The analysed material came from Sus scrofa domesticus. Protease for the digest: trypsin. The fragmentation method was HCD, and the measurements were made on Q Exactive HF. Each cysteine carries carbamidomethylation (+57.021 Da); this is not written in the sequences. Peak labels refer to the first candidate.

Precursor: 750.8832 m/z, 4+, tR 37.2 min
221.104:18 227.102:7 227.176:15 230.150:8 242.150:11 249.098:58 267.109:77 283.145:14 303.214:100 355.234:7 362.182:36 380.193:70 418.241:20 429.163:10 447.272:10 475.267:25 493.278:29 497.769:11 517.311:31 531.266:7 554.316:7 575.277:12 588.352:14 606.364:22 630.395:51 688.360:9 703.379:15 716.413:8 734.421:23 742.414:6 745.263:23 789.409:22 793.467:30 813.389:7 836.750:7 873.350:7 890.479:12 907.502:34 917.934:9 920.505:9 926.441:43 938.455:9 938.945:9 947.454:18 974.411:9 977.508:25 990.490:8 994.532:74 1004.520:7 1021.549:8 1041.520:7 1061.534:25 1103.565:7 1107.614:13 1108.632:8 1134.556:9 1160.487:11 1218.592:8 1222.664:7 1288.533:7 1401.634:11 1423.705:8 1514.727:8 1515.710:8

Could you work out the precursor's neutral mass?
By the relation M = (m/z − 1.00728) × 4, M is 2999.504 Da.

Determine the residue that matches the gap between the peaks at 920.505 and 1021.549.
The match is threonine (T): gap 101.044, residue mass 101.048.

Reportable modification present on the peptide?
No, there is none to report.

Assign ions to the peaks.
303.214 is y2 +KR, 418.241 is y3 +D, 517.311 is y4 +V, 630.395 is y5 +L, 907.502 is y7 +NY, 994.532 is y8 +S, 497.769 is y8++, 1107.614 is y9 +I, 554.316 is y9++, 813.389 is y15++, 926.441 is y17++ +PE, 990.490 is y18++ +K, 836.750 is y22+++, 267.109 is b2 +EH, 380.193 is b3 +I, 493.278 is b4 +I, 606.364 is b5 +I, 734.421 is b6 +Q, 920.505 is b7 +W, 1021.549 is b8 +T, 789.409 is b13++, 947.454 is b17++, 890.479 is y7-NH3, 977.508 is y8-NH3, 917.934 is y17-NH3++, 249.098 is b2-H2O, 362.182 is b3-H2O, 475.267 is b4-H2O, 588.352 is b5-H2O, 716.413 is b6-H2O, 1004.520 is b8-NH3, 938.455 is b17-H2O++, 938.945 is b17-NH3++, 227.102 is int PE, 227.176 is int II, 230.150 is int TK, 242.150 is int IQ, 355.234 is int IIQ, 429.163 is int PESD

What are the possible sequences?
EHIIIQWTKPESDGGSDISNYLVDKR
Confidence: near certain, 99%

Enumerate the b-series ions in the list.
b2, b3, b4, b5, b6, b7, b8, b13 and b17.

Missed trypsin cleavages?
The sequence shows 1: after K25.